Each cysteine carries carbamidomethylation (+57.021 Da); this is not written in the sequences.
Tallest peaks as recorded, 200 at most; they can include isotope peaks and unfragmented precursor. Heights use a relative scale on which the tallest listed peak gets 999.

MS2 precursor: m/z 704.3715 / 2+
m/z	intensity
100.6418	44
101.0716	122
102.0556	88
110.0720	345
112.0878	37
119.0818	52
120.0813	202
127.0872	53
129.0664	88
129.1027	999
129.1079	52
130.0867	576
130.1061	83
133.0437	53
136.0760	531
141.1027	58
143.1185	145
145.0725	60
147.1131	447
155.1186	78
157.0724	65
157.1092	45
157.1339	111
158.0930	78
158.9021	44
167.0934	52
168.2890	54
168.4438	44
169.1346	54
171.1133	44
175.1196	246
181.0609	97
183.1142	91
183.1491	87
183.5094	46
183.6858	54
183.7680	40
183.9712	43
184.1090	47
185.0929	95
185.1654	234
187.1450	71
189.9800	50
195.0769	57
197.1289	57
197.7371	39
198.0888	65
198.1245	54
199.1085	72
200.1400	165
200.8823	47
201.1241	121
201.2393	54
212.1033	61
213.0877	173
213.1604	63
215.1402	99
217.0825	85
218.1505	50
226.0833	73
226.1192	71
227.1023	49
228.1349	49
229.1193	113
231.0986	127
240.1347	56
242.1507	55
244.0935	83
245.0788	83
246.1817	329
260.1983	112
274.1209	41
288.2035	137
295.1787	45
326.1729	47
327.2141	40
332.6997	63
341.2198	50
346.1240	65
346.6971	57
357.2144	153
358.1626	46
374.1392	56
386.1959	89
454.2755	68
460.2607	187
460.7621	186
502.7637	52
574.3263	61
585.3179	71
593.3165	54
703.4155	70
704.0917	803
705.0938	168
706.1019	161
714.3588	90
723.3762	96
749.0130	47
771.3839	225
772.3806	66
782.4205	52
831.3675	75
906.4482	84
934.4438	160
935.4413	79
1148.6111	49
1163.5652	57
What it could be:
1) RTPVMEGYVEVK 99%
Modified residues: none
Elemental formula: C62H102N16O19S
Calculated mass: 1406.7228 Da
Precursor error: +4.0 ppm
Matched intensity: 34%
Backbone bonds with an ion: 7 of 11
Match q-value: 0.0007
Taxon: Homo sapiens
Peak identities: immonium E at 102.06, immonium R-17 at 112.09, y1-18 at 129.10, y1-17 at 130.09, y1-18 M+1 at 130.11, immonium Y at 136.08, y1 at 147.11, y2 at 246.18, a3 at 327.21, y3-18 at 357.21, b7^2 at 386.20, b4 at 454.28, b5 at 585.32, b6 at 714.36, b7 at 771.38, b7 M+1 at 772.38, a8 at 906.45, b8 at 934.44, b8 M+1 at 935.44

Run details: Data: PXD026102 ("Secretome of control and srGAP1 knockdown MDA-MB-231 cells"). Sample source (organism): Homo sapiens. Conditions of this sample: strain: MDA-MB-231; material: conditioned medium (secretome); health: breast cancer; time: 48 h conditioning. Digested with trypsin. Instrument of acquisition: Q Exactive HF.